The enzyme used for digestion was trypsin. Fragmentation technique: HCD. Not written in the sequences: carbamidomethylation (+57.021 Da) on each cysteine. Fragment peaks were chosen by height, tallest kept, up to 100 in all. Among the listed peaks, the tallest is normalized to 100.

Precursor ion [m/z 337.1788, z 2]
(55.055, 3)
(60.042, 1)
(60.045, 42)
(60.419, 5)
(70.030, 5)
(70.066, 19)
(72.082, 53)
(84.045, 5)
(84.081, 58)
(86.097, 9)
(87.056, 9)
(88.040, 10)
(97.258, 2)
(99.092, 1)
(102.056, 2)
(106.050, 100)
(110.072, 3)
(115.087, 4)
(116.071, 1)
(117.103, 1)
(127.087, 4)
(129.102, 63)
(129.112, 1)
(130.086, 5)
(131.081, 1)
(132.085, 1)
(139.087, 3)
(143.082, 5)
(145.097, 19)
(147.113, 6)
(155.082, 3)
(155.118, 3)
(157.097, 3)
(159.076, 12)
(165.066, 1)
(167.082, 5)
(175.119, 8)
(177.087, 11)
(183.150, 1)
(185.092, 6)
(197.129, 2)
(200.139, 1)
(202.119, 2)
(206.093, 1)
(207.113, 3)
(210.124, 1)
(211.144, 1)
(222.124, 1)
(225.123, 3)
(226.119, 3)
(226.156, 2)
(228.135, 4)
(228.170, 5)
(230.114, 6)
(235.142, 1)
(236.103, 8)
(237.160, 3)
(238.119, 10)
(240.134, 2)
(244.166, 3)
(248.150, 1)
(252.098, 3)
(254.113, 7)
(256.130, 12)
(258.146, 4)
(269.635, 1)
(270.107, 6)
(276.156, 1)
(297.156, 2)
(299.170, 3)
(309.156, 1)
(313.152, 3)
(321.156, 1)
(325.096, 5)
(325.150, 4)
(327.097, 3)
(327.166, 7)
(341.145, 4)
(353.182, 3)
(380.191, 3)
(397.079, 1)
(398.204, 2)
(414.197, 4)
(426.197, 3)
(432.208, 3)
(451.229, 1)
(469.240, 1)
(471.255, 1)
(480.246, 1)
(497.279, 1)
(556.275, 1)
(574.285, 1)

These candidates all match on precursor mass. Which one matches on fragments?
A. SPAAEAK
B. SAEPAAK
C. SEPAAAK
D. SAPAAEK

D
Matched b and y fragment ions: 4 for A, 3 for B, 1 for C and 7 for D.

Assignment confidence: probable, 90%
Annotation: 129.102 y1-18, 84.081 imm. K-17, 60.045 a1, 70.066 imm. P, 256.130 b3, 159.076 b2, 238.119 b3-18, 327.166 b4, 147.113 y1, 84.045 imm. E-18, 130.086 y1-17, 228.135 a3, 258.146 y5^2, 299.170 a4, 380.191 b5-18, 398.204 b5, 102.056 imm. E, 309.156 b4-18, 131.081 a2, 276.156 y2